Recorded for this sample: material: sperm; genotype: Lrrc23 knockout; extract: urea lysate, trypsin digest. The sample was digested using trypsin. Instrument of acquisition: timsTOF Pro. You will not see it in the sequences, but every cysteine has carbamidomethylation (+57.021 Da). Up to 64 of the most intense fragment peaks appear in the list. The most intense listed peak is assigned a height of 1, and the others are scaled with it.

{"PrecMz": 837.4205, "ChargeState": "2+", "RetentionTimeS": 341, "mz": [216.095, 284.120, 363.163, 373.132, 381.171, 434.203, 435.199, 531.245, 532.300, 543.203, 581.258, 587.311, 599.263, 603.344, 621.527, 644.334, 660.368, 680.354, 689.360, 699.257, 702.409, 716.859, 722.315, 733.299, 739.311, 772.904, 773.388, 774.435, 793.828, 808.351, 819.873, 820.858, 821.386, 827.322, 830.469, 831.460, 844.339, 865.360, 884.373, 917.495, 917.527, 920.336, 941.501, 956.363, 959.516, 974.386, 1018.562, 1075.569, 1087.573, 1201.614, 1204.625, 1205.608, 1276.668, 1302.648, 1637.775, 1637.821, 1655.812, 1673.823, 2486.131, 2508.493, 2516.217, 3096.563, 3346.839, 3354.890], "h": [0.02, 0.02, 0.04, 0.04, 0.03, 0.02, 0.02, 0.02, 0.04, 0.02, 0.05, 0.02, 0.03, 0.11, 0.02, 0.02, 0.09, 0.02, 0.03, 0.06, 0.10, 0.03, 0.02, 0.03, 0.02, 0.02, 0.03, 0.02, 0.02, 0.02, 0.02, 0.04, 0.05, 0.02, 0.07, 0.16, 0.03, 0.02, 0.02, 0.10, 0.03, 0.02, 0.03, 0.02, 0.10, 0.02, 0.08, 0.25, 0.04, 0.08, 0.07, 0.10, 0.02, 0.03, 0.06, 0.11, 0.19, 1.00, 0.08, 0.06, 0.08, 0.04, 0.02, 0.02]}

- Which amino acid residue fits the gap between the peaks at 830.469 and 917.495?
  The two peaks differ by 87.026; this matches serine (S), residue mass 87.032.

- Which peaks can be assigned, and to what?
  {"381.17": "b4-H2O", "581.26": "b6-H2O", "599.26": "b6", "603.34": "y5", "660.37": "y6", "680.35": "y14-NH3++", "739.31": "b8-H2O", "772.90": "y16++", "830.47": "y8", "917.50": "y9", "1018.56": "y10", "1075.57": "y11", "1204.63": "y12", "1673.82": "parent"}

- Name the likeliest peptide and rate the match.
  EPATAEGTSGLGQQVTK
How sure: firm
Could also be: none close

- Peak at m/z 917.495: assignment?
  m/z 917.495 is identified as y9, representing the last 9 residues (SGLGQQVTK), charge 1+.

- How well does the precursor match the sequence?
  The theoretical m/z is 837.4207, which gives an error of -0.2 ppm.